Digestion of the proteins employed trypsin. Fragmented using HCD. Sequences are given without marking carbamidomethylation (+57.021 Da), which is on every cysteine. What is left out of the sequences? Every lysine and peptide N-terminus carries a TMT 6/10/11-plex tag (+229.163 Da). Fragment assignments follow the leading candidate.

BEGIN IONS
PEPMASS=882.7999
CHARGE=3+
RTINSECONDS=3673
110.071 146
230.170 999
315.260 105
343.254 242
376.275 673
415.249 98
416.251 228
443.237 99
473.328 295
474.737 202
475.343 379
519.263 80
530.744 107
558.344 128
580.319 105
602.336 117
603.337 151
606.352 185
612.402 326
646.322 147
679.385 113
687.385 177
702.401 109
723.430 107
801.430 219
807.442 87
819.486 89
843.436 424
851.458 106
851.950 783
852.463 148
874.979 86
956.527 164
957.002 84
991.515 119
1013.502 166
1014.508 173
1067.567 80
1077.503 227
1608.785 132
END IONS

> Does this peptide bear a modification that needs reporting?
Yes, this peptide carries oxidation on M6.

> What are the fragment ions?
Imm-H 110.071 | cleaved tag 230.170 | a1 315.260 | b1 343.254 | y1 376.275 | y2 475.343 | b3 558.344 | y3 612.402 | b4 687.385 | y4-17 723.430 | b5 801.430 | y6 956.527 | b7-64 1013.502 | b7-64 13C 1014.508 | y7-17 1067.567 | b7 1077.503

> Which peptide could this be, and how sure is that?
LTNENM[+15.9949]EITSALQSEQHVK - 0.99

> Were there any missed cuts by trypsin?
None were missed.